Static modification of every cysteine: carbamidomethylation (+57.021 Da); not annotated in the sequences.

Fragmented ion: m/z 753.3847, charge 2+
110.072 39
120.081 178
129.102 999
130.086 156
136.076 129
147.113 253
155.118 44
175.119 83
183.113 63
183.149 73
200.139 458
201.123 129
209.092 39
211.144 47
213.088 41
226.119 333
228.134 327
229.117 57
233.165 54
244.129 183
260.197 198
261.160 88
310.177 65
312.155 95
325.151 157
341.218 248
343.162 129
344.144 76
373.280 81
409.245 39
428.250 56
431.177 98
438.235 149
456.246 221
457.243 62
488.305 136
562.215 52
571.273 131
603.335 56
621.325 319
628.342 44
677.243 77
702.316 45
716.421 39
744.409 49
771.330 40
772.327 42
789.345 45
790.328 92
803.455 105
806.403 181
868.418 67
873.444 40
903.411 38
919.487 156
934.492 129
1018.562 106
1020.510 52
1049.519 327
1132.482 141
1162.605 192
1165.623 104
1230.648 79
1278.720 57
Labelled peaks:
129.102 y1-H2O
130.086 y1-NH3
147.113 y1
260.197 y2
344.144 internal LDD
373.280 y3
431.177 internal SLDD
457.243 b4
488.305 y4
603.335 y5
716.421 y6
772.327 b7-H2O
790.328 b7
803.455 y7
903.411 b8
934.492 y8
1049.519 y9
1162.605 y10
Peptide matches:
1) GDK[Carbamyl]IDMSLDDIIK (moderate, 65%)
2) [Carbamyl]-GDKIDMSLDDIIK (very weak, 20%)
The doubt is over which residue is modified.
Species: Dreissena polymorpha

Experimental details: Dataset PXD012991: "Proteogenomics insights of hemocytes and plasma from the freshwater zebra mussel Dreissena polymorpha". The analysed material came from Dreissena polymorpha. The protease used was trypsin. Data were collected on Q Exactive.